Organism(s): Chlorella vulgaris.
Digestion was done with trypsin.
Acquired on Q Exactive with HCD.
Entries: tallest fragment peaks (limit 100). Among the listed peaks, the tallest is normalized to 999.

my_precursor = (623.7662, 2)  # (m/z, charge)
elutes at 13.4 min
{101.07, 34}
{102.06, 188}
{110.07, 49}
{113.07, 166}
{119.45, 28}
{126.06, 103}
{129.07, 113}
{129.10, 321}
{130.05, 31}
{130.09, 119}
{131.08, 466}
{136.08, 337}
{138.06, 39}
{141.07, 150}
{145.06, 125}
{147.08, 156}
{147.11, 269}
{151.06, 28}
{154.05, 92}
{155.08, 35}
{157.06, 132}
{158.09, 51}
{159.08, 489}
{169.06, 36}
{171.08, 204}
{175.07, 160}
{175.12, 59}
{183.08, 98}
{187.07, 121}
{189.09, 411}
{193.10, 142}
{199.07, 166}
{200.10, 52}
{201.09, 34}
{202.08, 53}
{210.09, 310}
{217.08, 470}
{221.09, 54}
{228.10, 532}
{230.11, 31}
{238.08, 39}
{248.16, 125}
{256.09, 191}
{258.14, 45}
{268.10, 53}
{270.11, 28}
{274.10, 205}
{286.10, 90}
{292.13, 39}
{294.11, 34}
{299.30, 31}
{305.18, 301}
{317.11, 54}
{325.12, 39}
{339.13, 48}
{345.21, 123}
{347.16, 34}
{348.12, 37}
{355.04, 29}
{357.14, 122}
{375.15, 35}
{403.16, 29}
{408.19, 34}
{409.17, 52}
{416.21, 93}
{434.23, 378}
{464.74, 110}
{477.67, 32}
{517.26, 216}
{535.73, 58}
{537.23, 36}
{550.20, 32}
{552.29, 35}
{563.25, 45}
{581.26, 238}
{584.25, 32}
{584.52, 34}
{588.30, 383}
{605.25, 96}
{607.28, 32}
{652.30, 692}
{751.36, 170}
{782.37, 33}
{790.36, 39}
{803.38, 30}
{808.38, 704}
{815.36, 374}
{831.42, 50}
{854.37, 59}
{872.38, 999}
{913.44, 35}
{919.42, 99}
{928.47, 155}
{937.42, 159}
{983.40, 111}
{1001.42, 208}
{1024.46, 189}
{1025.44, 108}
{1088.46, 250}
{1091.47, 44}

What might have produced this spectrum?
1) ASSEGYAM[Oxidation]EGTK [firm, 99%]

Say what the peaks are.
102.06 E immonium | 129.10 y1-H2O | 130.09 y1-NH3 | 131.08 a2 | 136.08 Y immonium | 141.07 b2-H2O | 147.08 int. SS-CO | 147.11 y1 | 157.06 int. SS-H2O | 159.08 b2 | 169.06 int. EG-H2O | 175.07 int. SS | 187.07 int. EG | 189.09 int. SE-CO | 193.10 int. GY-CO | 199.07 int. SE-H2O | 217.08 int. SE | 221.09 int. GY | 228.10 b3-H2O | 248.16 y2 | 256.09 int. SEG-H2O | 274.10 int. SEG | 292.13 int. GYA | 305.18 y3 | 347.16 a4 | 348.12 int. AM[Oxidation]E | 357.14 b4-H2O | 375.15 b4 | 408.19 y7++ | 416.21 y4-H2O | 434.23 y4 | 517.26 y5-CH4SO | 535.73 y10-H2O++ | 563.25 y5-H2O | 581.26 y5 | 588.30 y6-CH4SO | 652.30 y6 | 751.36 y7-CH4SO | 808.38 y8-CH4SO | 815.36 y7 | 854.37 y8-H2O | 872.38 y8 | 1001.42 y9 | 1024.46 y10-CH4SO | 1088.46 y10

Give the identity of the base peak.
The peak at m/z 872.38 comes from y8, that is, the last 8 residues (GYAMEGTK), charge 1+.

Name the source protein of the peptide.
Uncharacterized protein (D9Q98_002399, A0A9D4TWB6), residues 67 to 78.

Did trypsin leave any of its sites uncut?
No missed cleavages.